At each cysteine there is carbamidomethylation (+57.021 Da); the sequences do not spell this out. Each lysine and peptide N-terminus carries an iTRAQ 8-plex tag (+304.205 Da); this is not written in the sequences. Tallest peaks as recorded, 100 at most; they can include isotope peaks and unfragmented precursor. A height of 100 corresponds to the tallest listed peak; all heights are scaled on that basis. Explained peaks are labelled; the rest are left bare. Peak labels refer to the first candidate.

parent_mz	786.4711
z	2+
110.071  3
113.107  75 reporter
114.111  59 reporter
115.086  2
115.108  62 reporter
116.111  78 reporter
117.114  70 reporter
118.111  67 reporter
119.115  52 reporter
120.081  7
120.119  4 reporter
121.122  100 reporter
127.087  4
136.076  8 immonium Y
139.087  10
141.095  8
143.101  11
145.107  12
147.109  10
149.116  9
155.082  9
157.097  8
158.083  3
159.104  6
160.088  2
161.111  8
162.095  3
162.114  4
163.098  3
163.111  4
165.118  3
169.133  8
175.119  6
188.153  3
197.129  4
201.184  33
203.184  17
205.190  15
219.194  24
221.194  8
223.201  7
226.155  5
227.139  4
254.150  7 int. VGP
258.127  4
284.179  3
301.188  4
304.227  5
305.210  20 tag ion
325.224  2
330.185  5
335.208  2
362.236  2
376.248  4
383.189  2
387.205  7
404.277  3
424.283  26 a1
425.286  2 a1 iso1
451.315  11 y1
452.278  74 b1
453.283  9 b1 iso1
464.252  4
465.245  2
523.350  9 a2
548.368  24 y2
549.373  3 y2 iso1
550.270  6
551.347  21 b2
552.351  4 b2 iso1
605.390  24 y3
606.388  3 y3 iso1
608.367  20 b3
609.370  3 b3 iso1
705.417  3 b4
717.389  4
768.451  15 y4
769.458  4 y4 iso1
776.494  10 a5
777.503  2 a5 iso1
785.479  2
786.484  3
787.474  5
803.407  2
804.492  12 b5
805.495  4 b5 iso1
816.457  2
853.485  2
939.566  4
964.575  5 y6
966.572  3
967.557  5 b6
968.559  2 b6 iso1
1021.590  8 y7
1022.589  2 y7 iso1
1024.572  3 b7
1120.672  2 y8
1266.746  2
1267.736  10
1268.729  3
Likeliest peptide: FVGPVYGPK
Reliability: 99%
Matched intensity: 71%
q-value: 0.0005
Protein match: Carbamate kinase (PHATRDRAFT_24238, B7GEM7)
Protein positions: 117-125
Measured neutral mass: 1570.928 Da

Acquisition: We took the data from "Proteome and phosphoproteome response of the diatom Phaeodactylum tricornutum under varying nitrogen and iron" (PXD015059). Sample species: Phaeodactylum tricornutum. Conditions of this sample: material: cells. Enzyme: trypsin. Instrument | LTQ Orbitrap Velos.